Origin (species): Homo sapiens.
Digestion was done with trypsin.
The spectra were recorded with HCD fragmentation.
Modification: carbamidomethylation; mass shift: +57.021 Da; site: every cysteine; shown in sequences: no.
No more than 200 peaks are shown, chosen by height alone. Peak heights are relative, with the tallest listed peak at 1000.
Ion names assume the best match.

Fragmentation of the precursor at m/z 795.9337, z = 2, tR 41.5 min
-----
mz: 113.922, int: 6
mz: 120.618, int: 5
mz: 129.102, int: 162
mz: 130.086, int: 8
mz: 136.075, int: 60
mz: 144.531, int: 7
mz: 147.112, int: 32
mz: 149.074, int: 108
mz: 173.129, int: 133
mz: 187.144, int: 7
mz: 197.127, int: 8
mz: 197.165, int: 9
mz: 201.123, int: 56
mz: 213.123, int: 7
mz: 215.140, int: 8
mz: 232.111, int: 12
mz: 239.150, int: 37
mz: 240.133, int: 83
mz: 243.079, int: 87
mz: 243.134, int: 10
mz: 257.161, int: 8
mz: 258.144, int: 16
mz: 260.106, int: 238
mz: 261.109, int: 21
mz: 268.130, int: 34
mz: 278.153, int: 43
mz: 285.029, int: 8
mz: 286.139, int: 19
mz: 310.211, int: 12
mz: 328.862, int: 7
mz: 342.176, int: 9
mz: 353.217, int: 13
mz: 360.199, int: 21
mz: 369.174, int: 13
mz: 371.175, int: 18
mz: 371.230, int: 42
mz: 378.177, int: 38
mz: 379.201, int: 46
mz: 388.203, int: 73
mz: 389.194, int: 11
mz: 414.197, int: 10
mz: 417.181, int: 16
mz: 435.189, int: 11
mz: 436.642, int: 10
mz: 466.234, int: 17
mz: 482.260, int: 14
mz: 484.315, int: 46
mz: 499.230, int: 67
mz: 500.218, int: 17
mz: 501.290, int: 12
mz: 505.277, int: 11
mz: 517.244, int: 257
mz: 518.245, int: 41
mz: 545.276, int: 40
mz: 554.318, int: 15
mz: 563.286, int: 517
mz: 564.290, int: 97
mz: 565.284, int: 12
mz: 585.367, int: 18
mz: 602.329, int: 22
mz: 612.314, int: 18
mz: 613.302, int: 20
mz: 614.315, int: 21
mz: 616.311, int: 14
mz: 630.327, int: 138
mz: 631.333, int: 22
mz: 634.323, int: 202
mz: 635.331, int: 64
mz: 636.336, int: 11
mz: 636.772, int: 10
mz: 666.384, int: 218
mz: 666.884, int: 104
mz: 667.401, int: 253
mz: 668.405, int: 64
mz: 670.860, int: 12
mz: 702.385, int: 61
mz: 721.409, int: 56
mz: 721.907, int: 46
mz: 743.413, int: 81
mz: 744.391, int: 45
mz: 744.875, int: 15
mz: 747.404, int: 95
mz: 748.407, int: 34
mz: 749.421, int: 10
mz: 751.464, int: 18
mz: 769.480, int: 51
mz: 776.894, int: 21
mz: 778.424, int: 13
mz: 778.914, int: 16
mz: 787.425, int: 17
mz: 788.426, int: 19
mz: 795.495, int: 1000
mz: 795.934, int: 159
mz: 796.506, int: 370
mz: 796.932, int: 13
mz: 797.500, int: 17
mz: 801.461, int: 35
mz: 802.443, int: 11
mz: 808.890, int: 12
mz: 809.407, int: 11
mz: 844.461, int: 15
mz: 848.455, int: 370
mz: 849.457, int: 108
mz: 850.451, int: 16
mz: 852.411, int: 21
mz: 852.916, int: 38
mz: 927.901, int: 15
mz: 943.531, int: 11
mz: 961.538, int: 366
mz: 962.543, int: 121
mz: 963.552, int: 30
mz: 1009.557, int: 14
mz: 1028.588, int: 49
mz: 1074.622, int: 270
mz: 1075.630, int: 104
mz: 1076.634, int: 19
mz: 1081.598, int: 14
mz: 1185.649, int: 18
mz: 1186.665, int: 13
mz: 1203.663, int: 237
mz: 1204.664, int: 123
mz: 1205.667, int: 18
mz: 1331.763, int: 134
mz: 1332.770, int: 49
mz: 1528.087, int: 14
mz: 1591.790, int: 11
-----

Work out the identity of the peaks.
  129.102 y1-H2O
  130.086 y1-NH3
  147.112 y1
  187.144 int(IT-CO)
  197.127 int(IT-H2O)
  215.140 int(IT)
  232.111 a2
  240.133 int(KE-H2O)
  243.079 b2-NH3
  243.134 int(EI)
  257.161 int(QK)
  258.144 int(KE)
  260.106 b2
  261.109 b2 M+1
  268.130 int(PST-H2O)
  278.153 y2
  286.139 int(PST)
  353.217 int(KEI-H2O)
  371.175 b3-NH3
  371.230 int(KEI)
  379.201 y3
  388.203 b3
  417.181 int(PSTM)
  466.234 y4
  484.315 int(KEII)
  499.230 b4-H2O
  500.218 b4-NH3
  517.244 b4
  518.245 b4 M+1
  545.276 y5-H2O
  554.318 b10-H2O(2+)
  563.286 y5
  564.290 y5 M+1
  602.329 a5
  612.314 b5-H2O
  613.302 b5-NH3
  616.311 y6-H2O
  630.327 b5
  631.333 b5 M+1
  634.323 y6
  635.331 y6 M+1
  636.336 y6 M+2
  666.384 y12(2+)
  666.884 y12(2+) M+1
  721.409 y13-H2O(2+)
  721.907 y13-H2O(2+) M+1
  743.413 b6
  747.404 y7
  748.407 y7 M+1
  787.425 parent-NH3(2+)
  795.934 parent(2+)
  844.461 b7
  848.455 y8
  849.457 y8 M+1
  943.531 y9-H2O
  961.538 y9
  962.543 y9 M+1
  963.552 y9 M+2
  1028.588 b9
  1074.622 y10
  1075.630 y10 M+1
  1076.634 y10 M+2
  1185.649 y11-H2O
  1203.663 y11
  1204.664 y11 M+1
  1205.667 y11 M+2
  1331.763 y12
  1332.770 y12 M+1

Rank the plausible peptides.
MQKEIITLAPSTMK (confidence 99%)